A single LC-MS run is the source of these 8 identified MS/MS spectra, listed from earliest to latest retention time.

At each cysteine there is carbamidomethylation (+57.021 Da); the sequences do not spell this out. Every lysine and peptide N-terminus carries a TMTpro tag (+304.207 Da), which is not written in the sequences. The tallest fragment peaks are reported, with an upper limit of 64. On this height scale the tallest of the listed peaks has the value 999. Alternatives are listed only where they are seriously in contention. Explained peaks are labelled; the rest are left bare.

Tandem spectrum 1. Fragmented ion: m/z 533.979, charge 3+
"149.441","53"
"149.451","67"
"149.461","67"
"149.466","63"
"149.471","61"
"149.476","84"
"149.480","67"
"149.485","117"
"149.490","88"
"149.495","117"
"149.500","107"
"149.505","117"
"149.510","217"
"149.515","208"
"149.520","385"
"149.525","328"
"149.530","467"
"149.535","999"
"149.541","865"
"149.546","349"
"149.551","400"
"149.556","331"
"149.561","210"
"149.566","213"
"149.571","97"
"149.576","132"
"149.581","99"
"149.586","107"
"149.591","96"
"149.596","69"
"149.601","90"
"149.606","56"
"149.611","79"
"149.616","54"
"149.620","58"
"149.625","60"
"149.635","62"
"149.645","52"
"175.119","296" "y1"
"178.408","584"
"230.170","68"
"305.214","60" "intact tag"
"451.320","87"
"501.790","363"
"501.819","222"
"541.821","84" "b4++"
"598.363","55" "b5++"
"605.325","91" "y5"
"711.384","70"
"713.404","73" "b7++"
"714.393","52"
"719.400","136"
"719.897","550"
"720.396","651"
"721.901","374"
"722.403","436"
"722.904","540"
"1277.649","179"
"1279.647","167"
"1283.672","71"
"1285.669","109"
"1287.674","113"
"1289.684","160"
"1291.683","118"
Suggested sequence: KEESLTER
Est. probability: 0.90
From protein: Probable ATP-dependent RNA helicase DDX52 (DDX52, Q9Y2R4) | Position in protein: 74-81 | Order taken from the database: K1-E3, T6-E7

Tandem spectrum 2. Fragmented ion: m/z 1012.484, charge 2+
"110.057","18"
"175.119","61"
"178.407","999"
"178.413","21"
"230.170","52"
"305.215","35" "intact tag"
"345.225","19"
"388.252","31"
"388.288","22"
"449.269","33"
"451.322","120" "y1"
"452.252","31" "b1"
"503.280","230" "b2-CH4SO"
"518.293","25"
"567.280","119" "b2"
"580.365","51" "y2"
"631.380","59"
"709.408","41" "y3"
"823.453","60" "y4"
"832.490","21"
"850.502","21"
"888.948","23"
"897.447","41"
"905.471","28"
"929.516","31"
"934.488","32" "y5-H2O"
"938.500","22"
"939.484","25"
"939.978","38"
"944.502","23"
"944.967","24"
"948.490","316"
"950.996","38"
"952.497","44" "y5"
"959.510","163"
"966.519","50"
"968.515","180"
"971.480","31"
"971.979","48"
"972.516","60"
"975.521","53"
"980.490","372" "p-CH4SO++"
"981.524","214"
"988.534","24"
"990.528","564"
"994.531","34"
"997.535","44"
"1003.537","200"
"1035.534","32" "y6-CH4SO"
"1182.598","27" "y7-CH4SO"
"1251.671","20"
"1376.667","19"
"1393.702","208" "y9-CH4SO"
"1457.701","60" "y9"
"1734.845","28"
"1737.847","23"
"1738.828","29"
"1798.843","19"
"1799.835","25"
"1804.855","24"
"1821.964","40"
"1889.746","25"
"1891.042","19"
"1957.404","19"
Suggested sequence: M(ox)DPNFM(ox)ENEEK
Est. probability: 0.90
From protein: Pre-mRNA-splicing factor CWC22 homolog (CWC22, Q9HCG8) | Position in protein: 387-397 | Order taken from the database: P3-M6

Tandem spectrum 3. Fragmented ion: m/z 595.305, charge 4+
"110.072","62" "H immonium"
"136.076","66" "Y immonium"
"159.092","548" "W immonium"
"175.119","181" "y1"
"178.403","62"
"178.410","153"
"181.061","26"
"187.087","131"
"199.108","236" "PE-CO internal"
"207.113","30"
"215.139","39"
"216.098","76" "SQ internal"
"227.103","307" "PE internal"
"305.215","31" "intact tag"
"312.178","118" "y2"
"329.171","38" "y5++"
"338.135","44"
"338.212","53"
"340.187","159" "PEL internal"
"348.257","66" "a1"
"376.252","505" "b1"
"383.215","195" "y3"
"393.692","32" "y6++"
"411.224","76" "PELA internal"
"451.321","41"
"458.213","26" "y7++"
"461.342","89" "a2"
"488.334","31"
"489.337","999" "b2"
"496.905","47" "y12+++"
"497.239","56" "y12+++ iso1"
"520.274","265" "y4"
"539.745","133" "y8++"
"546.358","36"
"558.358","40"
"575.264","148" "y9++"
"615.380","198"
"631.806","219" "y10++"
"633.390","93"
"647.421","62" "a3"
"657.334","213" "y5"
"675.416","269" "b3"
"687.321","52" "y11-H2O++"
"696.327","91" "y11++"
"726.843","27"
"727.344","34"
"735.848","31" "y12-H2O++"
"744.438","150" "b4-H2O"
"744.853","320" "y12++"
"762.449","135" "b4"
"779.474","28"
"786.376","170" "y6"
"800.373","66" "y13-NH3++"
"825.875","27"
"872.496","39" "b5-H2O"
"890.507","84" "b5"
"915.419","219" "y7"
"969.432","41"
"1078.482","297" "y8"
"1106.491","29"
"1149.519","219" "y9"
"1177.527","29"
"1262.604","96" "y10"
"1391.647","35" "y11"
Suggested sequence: AIWSQPELAYEEHHAHR
Est. probability: 0.99
From protein: Xaa-Arg dipeptidase (PM20D2, Q8IYS1) | Position in protein: 44-60 | Order taken from the database: none

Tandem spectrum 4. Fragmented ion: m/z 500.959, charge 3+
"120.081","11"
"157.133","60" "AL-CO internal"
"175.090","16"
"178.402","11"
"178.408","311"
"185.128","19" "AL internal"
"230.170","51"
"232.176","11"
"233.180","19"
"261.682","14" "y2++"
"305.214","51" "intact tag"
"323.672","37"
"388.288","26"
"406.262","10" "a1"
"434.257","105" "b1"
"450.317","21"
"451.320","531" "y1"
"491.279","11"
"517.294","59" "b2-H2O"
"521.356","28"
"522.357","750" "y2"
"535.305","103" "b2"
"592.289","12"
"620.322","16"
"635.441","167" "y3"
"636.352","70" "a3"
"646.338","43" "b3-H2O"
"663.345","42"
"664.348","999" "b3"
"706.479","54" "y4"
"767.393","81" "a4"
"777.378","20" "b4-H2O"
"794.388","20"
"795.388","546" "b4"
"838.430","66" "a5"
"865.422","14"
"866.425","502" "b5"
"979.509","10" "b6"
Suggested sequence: ETEMALAK
Est. probability: 0.99
From protein: Microtubule-associated protein 4 (MAP4, P27816) | Position in protein: 255-262 | Order taken from the database: none

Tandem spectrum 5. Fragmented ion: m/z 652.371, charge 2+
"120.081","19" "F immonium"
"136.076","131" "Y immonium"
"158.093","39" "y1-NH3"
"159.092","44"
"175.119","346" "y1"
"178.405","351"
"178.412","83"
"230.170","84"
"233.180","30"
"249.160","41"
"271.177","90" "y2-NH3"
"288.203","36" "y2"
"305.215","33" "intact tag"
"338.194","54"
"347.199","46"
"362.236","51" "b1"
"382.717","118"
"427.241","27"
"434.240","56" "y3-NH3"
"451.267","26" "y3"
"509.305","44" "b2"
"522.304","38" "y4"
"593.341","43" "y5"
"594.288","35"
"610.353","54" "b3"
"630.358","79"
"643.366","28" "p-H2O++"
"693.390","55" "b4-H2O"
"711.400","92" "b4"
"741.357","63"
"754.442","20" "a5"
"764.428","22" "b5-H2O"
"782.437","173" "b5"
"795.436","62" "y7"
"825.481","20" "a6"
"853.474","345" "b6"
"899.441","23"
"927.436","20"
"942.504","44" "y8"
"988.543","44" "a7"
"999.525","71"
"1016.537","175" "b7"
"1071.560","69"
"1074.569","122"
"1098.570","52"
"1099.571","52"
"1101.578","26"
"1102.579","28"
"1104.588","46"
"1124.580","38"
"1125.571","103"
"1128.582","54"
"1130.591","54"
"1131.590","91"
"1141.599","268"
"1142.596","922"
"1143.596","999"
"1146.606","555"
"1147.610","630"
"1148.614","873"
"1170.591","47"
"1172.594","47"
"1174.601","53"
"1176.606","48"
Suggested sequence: GFTTAAYLR
Est. probability: 0.99
From protein: Isoform 2 of Myc-associated zinc finger protein (MAZ, P56270-2) | Position in protein: 427-435 | Order taken from the database: none

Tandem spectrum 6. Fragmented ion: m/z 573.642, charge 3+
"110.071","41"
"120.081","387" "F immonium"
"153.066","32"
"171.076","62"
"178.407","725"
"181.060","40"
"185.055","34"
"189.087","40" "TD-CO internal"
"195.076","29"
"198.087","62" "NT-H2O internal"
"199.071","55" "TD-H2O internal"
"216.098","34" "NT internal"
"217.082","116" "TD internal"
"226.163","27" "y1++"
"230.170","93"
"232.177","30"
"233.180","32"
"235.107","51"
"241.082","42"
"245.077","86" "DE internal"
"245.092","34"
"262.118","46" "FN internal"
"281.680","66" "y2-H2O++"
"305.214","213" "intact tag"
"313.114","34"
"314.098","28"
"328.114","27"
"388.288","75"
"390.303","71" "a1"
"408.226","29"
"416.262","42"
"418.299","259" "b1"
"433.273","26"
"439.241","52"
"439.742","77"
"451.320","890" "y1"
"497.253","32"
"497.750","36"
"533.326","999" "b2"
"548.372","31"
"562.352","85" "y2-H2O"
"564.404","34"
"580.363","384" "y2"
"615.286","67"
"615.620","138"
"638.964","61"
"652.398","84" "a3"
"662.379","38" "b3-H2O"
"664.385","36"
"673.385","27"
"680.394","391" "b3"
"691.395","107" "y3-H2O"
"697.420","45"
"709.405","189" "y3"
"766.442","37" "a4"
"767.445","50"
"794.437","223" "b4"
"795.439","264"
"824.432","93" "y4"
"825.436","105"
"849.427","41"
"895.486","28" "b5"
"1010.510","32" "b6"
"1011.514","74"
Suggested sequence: LDFNTDEEK
Est. probability: 0.99
From protein: Exosome RNA helicase MTR4 (MTREX, P42285) | Position in protein: 409-417 | Order taken from the database: none

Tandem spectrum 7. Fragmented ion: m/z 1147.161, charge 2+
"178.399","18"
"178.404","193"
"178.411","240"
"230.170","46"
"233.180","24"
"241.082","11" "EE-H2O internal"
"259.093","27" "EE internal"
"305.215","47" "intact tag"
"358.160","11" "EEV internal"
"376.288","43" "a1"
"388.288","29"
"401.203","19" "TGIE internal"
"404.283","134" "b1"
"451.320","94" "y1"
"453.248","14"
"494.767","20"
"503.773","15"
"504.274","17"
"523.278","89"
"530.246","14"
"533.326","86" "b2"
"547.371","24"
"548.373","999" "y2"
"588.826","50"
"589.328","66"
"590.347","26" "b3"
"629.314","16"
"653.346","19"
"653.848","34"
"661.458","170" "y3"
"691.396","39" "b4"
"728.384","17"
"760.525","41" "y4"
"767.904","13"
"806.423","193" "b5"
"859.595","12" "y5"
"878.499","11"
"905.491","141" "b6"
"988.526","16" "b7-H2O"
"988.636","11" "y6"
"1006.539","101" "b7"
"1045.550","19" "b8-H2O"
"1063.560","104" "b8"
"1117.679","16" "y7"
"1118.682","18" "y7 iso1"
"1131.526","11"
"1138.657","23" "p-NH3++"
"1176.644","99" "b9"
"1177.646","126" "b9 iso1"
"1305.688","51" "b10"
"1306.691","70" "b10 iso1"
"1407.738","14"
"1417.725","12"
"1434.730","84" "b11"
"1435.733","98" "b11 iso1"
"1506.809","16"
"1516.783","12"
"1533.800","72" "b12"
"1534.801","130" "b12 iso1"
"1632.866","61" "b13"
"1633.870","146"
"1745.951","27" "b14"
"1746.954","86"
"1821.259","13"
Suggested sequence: VEGTDVTGIEEVVIPK
Est. probability: 0.99
From protein: Small ribosomal subunit protein mS39 (PTCD3, Q96EY7) | Position in protein: 46-61 | Order taken from the database: none

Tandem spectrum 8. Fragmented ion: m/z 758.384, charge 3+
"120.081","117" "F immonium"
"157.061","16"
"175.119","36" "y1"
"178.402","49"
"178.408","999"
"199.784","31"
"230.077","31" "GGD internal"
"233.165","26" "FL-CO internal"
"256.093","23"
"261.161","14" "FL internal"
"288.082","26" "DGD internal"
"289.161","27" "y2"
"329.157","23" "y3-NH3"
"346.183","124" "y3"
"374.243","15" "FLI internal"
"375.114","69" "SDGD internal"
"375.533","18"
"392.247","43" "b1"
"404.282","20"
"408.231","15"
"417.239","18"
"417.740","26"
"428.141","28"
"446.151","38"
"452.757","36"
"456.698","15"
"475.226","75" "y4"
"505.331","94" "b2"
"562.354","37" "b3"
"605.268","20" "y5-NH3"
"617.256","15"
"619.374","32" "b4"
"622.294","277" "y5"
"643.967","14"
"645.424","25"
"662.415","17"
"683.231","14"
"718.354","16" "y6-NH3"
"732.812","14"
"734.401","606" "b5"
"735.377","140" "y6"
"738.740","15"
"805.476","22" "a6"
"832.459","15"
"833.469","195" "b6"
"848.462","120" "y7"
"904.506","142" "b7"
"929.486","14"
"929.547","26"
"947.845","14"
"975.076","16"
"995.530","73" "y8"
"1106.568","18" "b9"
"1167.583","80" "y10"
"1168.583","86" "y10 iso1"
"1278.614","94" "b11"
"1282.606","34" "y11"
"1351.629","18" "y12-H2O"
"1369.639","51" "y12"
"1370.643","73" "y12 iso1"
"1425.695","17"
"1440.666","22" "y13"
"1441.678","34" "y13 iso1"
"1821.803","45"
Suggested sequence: SLGGDVASDGDFLIFEGNR
Est. probability: 0.99
From protein: Transcription elongation factor SPT5 (SUPT5H, O00267) | Position in protein: 347-365 | Order taken from the database: G10-D11

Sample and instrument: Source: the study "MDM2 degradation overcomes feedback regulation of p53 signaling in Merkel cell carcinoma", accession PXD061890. Biological source: Homo sapiens. The digestion used trypsin. Which instrument and fragmentation? Orbitrap Fusion Lumos and HCD.